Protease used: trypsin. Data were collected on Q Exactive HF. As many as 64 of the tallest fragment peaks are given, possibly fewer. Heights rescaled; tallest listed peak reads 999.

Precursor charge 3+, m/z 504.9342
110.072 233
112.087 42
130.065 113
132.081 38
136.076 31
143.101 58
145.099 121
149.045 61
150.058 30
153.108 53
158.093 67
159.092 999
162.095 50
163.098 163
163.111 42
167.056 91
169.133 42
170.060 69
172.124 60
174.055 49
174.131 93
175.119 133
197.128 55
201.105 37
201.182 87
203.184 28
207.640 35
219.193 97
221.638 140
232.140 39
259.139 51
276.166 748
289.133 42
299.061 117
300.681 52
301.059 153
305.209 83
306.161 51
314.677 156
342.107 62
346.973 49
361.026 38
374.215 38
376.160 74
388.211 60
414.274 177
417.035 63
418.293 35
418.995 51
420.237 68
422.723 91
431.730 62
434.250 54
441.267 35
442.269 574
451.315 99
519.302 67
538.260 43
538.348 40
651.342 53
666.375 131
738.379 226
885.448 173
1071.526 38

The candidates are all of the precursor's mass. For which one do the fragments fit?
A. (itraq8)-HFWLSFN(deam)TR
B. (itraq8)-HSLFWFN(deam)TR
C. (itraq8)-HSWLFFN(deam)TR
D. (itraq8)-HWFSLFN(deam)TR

Option: D; peptide: (itraq8)-HWFSLFN(deam)TR. In terms of matched b and y ions, the counts are 8 for A, 6 for B, 6 for C and 12 for D.

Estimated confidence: very strong
Assigned peaks: 175.119 -> y1, 276.166 -> y2, 538.260 -> y4, 651.342 -> y5, 738.379 -> y6, 885.448 -> y7, 1071.526 -> y8, 442.269 -> b1, 221.638 -> b1++, 314.677 -> b2++, 388.211 -> b3++, 431.730 -> b4++, 158.093 -> y1-NH3, 259.139 -> y2-NH3, 422.723 -> b4-H2O++, 414.274 -> a1, 110.072 -> imm. H, 112.087 -> imm. R-NH3, 159.092 -> imm. W